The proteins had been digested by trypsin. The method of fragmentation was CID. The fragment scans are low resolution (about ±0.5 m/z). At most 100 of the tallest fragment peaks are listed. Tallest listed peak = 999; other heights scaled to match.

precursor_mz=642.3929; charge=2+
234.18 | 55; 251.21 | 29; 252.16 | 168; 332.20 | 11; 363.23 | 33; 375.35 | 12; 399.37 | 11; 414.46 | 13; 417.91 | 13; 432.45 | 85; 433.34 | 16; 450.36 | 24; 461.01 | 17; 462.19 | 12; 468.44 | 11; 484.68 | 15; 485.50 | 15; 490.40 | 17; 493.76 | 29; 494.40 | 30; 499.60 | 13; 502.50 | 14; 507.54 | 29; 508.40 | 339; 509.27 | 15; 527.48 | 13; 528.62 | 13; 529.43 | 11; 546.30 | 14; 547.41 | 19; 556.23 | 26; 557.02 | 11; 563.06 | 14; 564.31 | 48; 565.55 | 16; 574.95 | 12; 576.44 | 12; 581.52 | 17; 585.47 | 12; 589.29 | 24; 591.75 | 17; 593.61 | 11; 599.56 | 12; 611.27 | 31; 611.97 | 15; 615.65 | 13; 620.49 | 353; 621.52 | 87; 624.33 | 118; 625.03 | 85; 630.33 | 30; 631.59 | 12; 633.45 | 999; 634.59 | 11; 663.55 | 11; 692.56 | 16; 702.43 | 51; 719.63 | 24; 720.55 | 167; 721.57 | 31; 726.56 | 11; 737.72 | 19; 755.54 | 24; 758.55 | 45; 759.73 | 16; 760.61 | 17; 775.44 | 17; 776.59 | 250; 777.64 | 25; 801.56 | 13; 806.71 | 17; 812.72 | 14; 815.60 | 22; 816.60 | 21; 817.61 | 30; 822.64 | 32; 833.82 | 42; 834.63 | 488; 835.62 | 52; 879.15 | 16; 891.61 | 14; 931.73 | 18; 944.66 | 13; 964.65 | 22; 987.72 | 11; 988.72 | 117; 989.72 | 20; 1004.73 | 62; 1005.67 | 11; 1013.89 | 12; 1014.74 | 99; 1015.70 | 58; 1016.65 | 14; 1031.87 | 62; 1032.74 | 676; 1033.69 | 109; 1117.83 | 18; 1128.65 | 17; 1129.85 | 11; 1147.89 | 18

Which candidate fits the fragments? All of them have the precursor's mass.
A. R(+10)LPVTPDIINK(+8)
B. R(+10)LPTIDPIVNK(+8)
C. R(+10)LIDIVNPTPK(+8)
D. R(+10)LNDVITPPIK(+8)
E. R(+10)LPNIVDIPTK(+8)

(C)
Looking at matched b and y ions, we get 7 for A, 9 for B, 18 for C, 13 for D and 7 for E.

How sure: 0.99
Peak assignments:
ion	m/z
precursor-H2O²⁺	633.45
b9	1032.74
b7	834.63
b4	508.40
y7	776.59
y2 or a2	252.16
b6	720.55
b9 iso1	1033.69
b9-H2O	1014.74
b5	621.52
y4-H2O	432.45
y2-H2O	234.18
b7 iso1	835.62
y5	564.31
y7-H2O	758.55
b6 iso1	721.57
b7-NH3	817.61
y7 iso1	777.64
y4	450.36
y7-H2O iso1	759.73
b4 iso1	509.27